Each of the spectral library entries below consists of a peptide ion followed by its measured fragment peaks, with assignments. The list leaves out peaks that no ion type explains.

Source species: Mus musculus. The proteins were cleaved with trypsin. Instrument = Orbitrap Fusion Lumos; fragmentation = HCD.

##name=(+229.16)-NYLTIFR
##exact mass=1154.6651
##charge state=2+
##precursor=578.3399
#m/z (Th)  RelativeIntensity  ion
120.081  260  imm. F
136.076  133  imm. Y
158.092  157  y1-17
175.119  648  y1
197.128  164  internal LT-18
215.139  72  internal LT
230.170  1000  tag ion
233.164  98  internal IF-28
261.159  67  internal IF
305.160  299  y2-17
316.217  78  a1
322.187  68  y2
344.213  552  b1
479.281  172  a2
507.276  345  b2
536.319  156  y4
569.825  66  precursor-17^2+
620.359  429  b3
649.402  134  y5
693.413  66  a4
703.399  194  b4-18
721.407  834  b4
806.495  67  a5
812.466  178  y6
816.480  72  b5-18
834.491  190  b5
//
Confidence: 0.99

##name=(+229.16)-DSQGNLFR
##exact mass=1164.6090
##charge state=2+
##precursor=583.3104
#m/z (Th)  RelativeIntensity  ion
120.081  91  imm. F
158.092  79  y1-17
172.072  26  internal GN
175.119  483  y1
216.098  28  internal SQ
230.170  324  tag ion
233.165  37  internal LF-28
261.159  28  internal LF
285.156  31  internal GNL
305.160  195  y2-17
322.187  76  y2
345.197  271  b1
404.234  54  a2
418.245  39  y3-17
432.229  130  b2
435.271  39  y3
532.290  112  a3
560.287  215  b3
574.306  94  precursor-18^2+
574.798  64  precursor-17^2+
589.309  31  y5-17
600.282  41  b4-17
606.336  93  y5
617.309  288  b4
703.357  197  a5
714.326  48  b5-17
731.352  1000  b5
734.393  72  y6
803.414  28  y7-18
804.400  37  y7-17
816.441  215  a6
821.426  795  y7
827.408  30  b6-17
844.436  345  b6
963.510  67  a7
991.503  42  b7
//
Confidence: 0.99